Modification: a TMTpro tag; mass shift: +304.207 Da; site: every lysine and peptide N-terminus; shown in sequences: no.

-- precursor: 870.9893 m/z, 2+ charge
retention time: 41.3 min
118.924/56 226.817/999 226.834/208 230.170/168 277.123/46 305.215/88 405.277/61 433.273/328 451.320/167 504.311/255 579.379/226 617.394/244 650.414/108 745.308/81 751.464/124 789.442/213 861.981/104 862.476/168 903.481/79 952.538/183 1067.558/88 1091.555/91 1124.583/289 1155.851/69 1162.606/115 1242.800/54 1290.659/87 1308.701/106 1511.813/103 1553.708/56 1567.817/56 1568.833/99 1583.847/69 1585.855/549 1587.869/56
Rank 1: QAIGDNSTAGAK
Probability correct: 99%
Mods: only the fixed ones | Formula: C61[13C]14H127N17[15N]4O25 | Error: -1.3 ppm | Share of listed intensity explained: 54% | Cleavages seen: 10 of 11 | Source protein: Putative Adventurous gliding motility protein V (Bd0419, Q6MQP1) | Taxon: Bdellovibrio bacteriovorus | Precursor neutral mass: 1739.964 Da
Matched peaks:
tag ion: 305.215
a1: 405.277
b1: 433.273
y1: 451.320
b2: 504.311
y3: 579.379
b3: 617.394
y4: 650.414
y5: 751.464
b5: 789.442
precursor-18^2: 861.981
precursor-17^2: 862.476
b6: 903.481
y7: 952.538
y8: 1067.558
b8: 1091.555
y9: 1124.583
b9: 1162.606
b11: 1290.659
y11: 1308.701

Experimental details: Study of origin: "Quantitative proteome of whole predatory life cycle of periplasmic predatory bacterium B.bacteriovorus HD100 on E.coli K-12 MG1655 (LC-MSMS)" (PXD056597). The origin of the sample is Bdellovibrio bacteriovorus HD100. Sample conditions: strain: HD100 and K-12 MG1655; material: cell pellet; genotype: wild type; medium: Ca/HEPES buffer. The peptides come from proteins digested with trypsin. Data acquired on Orbitrap Fusion Lumos.